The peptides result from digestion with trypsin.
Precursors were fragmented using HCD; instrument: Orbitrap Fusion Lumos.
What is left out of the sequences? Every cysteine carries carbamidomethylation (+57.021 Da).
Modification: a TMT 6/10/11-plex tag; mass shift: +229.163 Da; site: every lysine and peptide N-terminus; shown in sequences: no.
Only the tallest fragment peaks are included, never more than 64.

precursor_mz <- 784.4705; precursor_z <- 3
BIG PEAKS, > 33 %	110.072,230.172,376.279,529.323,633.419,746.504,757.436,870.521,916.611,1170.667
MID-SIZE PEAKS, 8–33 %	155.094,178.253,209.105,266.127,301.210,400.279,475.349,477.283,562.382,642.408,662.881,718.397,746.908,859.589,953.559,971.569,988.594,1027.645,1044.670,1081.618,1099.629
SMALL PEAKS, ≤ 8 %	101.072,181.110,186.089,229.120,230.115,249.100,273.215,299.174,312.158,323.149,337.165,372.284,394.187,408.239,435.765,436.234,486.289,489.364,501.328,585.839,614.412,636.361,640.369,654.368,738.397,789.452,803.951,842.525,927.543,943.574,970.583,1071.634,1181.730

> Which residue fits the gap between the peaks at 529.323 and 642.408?
The difference is 113.085, which corresponds to leucine or isoleucine (L/I), residue mass 113.084.

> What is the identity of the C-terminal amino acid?
Lysine, symbol K.

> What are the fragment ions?
376.28 is y1; 475.35 is y2; 562.38 is y3; 633.42 is y4; 746.50 is y5; 859.59 is y6; 916.61 is y7; 1044.67 is y8; 1181.73 is y9; 301.21 is b1; 400.28 is b2; 529.32 is b3; 642.41 is b4; 757.44 is b5; 870.52 is b6; 971.57 is b7; 1099.63 is b8; 1170.67 is b9; 654.37 is b10²⁺; 718.40 is b11²⁺; 746.91 is b12²⁺; 1027.65 is y8-NH3; 953.56 is b7-H2O; 1081.62 is b8-H2O; 738.40 is b12-NH3²⁺; 273.22 is a1; 372.28 is a2; 501.33 is a3; 614.41 is a4; 842.53 is a6; 943.57 is a7; 1071.63 is a8; 181.11 is int(AH-CO); 186.09 is int(QG); 209.11 is int(AH); 229.12 is int(VE); 230.12 is int(TQ); 266.13 is int(HQ); 299.17 is int(QGI); 323.15 is int(HQG); 337.17 is int(QAH); 394.19 is int(AHQG); 436.23 is int(HQGI); 101.07 is imm. Q; 110.07 is imm. H; 230.17 is whole tag

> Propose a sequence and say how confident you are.
AVEIDLTQAHQGILASVK - 99%